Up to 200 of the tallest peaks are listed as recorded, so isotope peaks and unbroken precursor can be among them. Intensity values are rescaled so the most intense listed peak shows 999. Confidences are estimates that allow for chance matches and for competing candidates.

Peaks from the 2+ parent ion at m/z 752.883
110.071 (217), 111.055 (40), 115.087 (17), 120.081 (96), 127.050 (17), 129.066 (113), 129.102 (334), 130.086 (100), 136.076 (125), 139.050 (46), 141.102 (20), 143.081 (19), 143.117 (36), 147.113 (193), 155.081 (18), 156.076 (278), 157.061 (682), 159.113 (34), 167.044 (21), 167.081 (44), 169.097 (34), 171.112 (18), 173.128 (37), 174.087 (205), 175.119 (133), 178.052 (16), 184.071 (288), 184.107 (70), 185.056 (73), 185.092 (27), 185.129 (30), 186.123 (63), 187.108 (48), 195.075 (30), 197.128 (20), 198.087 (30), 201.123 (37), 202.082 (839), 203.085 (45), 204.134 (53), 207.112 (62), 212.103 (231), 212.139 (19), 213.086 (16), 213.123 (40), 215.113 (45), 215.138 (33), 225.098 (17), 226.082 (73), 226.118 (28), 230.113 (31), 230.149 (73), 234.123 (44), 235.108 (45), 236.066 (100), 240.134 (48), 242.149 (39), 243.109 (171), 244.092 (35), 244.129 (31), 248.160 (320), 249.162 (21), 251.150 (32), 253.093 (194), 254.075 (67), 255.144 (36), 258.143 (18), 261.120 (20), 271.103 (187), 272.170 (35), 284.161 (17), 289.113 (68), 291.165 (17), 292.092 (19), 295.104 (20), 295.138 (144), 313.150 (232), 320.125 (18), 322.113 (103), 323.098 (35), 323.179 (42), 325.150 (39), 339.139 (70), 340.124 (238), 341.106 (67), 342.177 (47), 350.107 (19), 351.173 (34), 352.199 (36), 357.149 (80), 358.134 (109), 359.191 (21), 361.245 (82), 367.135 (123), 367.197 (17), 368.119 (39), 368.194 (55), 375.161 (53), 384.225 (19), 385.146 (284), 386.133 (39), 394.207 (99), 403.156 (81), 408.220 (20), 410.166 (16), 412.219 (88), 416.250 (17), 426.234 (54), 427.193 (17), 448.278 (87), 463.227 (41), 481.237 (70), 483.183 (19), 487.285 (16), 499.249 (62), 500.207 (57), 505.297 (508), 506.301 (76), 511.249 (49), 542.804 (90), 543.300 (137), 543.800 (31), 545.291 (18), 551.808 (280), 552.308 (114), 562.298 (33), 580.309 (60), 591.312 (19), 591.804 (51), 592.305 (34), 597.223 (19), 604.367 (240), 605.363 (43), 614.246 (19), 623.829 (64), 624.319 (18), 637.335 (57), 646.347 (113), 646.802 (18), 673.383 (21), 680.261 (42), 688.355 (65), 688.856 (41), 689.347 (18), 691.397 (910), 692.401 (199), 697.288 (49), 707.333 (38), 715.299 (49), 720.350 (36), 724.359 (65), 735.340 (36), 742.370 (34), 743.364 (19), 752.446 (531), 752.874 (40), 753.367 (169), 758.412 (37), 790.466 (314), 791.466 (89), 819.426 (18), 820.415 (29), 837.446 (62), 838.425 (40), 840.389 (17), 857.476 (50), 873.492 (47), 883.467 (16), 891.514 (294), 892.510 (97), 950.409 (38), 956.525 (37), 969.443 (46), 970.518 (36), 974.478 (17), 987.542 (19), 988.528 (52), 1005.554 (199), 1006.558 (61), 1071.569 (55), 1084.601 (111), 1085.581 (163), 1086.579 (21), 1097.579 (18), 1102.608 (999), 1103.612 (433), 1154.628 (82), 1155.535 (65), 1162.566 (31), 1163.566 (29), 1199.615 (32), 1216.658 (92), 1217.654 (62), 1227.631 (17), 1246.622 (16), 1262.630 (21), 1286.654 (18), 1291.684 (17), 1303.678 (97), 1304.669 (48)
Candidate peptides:
1) [+57.0215]-GSSNPNTVSVGSITK (70%)
Observed mass: 1503.751 Da
Fragment assignments:
- y1-H2O, 129.102
- y1-NH3, 130.086
- y1, 147.113
- internal VS-CO, 159.113
- internal VS-H2O, 169.097
- internal TV-CO, 173.128
- a2, 174.087
- b2-H2O, 184.071
- internal NP-CO, 184.107
- internal VS, 187.108
- internal IT-H2O, 197.128
- internal TV, 201.123
- b2, 202.082
- b2+i, 203.085
- internal NP, 212.103
- internal IT, 215.138
- internal SVG-H2O, 226.118
- y2-H2O, 230.149
- internal GSI-H2O, 240.134
- internal SVG, 244.129
- y2, 248.160
- y2+i, 249.162
- internal GSI, 258.143
- a3, 261.120
- b3-H2O, 271.103
- b3, 289.113
- internal PNT-H2O, 295.138
- internal PNT, 313.150
- internal GSIT, 359.191
- y3, 361.245
- a4, 375.161
- b4-H2O, 385.146
- b4-NH3, 386.133
- b4, 403.156
- internal PNTV, 412.219
- internal NPNT, 427.193
- y4, 448.278
- b5-NH3, 483.183
- y5-H2O, 487.285
- internal PNTVS, 499.249
- b5, 500.207
- y5, 505.297
- y5+i, 506.301
- y11-H2O²⁺, 542.804
- y11-NH3²⁺, 543.300
- y11-NH3²⁺+i, 543.800
- y11²⁺, 551.808
- y11²⁺+i, 552.308
- b6-NH3, 597.223
- y6, 604.367
- b6, 614.246
- y7-H2O, 673.383
- y7, 691.397
- y7+i, 692.401
- b7-H2O, 697.288
- b7, 715.299
- y8, 790.466
- y8+i, 791.466
- y9, 891.514
- y9+i, 892.510
- y10-H2O, 987.542
- y10-NH3, 988.528
- y10, 1005.554
- y10+i, 1006.558
- y11-H2O, 1084.601
- y11-NH3, 1085.581
- y11-NH3+i, 1086.579
- y11, 1102.608
- y11+i, 1103.612
- y12-NH3, 1199.615
- y12, 1216.658
- y12+i, 1217.654
- y13-NH3, 1286.654
- y13, 1303.678

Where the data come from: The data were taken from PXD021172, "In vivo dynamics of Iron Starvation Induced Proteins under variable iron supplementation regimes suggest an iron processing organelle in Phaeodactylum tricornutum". The sample under study is from Phaeodactylum tricornutum. Sample details: material: cells. Protease for the digest: trypsin. Measurements were performed with Q Exactive Plus as the instrument.